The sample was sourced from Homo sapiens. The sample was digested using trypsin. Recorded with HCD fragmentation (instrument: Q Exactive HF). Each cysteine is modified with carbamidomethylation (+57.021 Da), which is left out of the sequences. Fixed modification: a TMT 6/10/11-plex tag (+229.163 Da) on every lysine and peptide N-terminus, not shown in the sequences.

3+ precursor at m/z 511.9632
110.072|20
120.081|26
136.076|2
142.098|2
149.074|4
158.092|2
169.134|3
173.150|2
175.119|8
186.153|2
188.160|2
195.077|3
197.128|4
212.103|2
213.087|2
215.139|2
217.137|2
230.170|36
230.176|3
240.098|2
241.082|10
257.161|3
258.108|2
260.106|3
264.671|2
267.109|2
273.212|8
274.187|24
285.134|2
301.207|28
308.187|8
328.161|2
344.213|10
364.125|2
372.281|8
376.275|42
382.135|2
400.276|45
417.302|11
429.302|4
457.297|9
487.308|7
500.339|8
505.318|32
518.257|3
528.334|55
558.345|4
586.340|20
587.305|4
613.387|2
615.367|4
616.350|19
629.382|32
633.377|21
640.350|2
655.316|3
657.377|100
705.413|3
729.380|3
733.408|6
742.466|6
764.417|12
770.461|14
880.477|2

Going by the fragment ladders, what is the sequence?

Precursor record: m/z 511.9632 | charge 3+ | neutral mass 1532.868 Da.

From the C-terminus, the y series, with water plus one proton (19.018) as its origin:
y1 376.275: +357.257 = K(+229.16)
y2 505.318: +129.043 = E
y3 633.377: +128.059 = Q
y4 764.417: +131.040 = M
Taking the last y ion from MH+ leaves 769.46 = residues not identified by this step

Start at 1.007 (a proton) and follow the b series from the N-terminus:
b1 301.207: +300.200 = A with the terminal +229.16
b2 400.276: +99.069 = V
b3 528.334: +128.058 = Q
b4 657.377: +129.043 = E
b5 770.461: +113.084 = L/I

The peptide that matches is AVQEIMQEK, with a calculated mass of 1532.864 Da. Caveat: nothing in these steps tells L from I.

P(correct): 99%
Identified fragments:
376.275 y1
505.318 y2
633.377 y3
764.417 y4
301.207 b1
400.276 b2
528.334 b3
657.377 b4
770.461 b5
487.308 y2-H2O
615.367 y3-H2O
616.350 y3-NH3
308.187 y3-H2O 2+
640.350 b4-NH3
273.212 a1
372.281 a2
500.339 a3
629.382 a4
742.466 a5
240.098 internal-QE-H2O
258.108 internal-QE
260.106 internal-MQ
230.170 whole tag